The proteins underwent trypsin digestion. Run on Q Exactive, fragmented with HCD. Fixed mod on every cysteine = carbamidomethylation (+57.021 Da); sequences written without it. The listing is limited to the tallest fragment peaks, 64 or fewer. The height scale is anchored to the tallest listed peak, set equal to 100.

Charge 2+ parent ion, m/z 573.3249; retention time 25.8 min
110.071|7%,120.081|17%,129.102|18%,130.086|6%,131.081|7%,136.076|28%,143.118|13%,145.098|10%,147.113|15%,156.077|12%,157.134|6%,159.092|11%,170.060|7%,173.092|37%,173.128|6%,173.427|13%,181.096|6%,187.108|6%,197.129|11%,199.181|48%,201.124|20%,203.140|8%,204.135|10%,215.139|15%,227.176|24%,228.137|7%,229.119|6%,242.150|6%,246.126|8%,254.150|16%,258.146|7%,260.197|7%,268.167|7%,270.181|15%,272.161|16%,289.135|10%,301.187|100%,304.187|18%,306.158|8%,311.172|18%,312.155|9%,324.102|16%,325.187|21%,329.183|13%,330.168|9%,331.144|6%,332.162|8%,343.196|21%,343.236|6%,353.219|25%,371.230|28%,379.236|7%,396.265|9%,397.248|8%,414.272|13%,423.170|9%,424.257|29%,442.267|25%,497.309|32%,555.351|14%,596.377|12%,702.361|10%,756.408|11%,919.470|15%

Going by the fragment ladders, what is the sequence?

Charge 2+ and m/z 573.3249 put the neutral mass of the precursor at 1144.635 Da.

The y series goes from the C-terminus, and its starting value is water plus a proton (19.018):
y1 147.113: +128.095 = K
y2 204.135: +57.022 = G
y3 301.187: +97.052 = P
y5 497.309: +196.122 = possibly P + V (order not shown)
y6 596.377: +99.068 = V
y7 756.408: +160.031 = C(+57.02)
y8 919.470: +163.062 = Y
Last y ion to MH+: 226.17 = a gap consistent with L/I + L/I

Combined: <226.17>YCV<196.122>PGK. These steps give only the mass of each gap.

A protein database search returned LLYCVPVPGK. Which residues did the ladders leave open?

The gap of 226.17 is LL, calculated 226.168.
The gap of 196.122 is PV, calculated 196.121.
Peptide mass: 1144.631 Da (calculated).

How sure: very high, 99%
Identified fragments: 301.187 y3, 199.181 a2, 497.309 y5, 136.076 imm. Y, 227.176 b2, 129.102 y1-H2O, 254.150 internal VPG, 919.470 y8, 147.113 y1, 596.377 y6, 756.408 y7, 204.135 y2, 423.170 internal YCV, 130.086 y1-NH3, 187.108 y2-NH3